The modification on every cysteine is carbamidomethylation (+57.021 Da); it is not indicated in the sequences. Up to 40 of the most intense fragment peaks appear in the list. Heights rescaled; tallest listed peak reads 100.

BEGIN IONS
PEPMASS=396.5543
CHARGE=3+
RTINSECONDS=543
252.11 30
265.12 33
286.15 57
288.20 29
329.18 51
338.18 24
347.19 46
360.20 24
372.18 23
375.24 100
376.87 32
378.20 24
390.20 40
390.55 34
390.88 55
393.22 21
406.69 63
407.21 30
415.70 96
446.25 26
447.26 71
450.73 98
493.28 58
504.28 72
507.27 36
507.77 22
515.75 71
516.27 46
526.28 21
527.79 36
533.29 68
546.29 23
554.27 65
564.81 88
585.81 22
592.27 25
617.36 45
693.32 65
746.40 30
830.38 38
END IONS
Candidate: RREELESIR
Confidence: weak, 50%
Other candidates: RREELESLR, weak, 50%
Mass alone cannot separate the I and L versions.
Neutral mass: 1186.641 Da
Identified fragments for the leading candidate:
mz,ion
288.20,y2 +IR
375.24,y3 +S
504.28,y4 +E
617.36,y5 +L
746.40,y6 +E
516.27,y8^2 +RE
286.15,b4^2
407.21,b6^2 +LE
450.73,b7^2 +S
507.27,b8^2 +I
554.27,b4-NH3
390.55,precursor-H2O^3
390.88,precursor-NH3^3
372.18,internal EEL

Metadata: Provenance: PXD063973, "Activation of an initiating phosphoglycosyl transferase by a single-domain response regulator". Taxon: Myxococcus xanthus DK 1622. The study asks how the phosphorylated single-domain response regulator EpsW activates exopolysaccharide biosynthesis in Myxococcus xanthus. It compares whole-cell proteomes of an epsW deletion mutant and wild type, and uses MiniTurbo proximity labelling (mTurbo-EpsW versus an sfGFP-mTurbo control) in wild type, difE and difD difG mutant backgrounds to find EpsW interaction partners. Conditions of this sample: strain: DK1622 background; material: cells. Enzyme used for proteolysis: trypsin. Data were collected with HCD fragmentation on Orbitrap Exploris 480.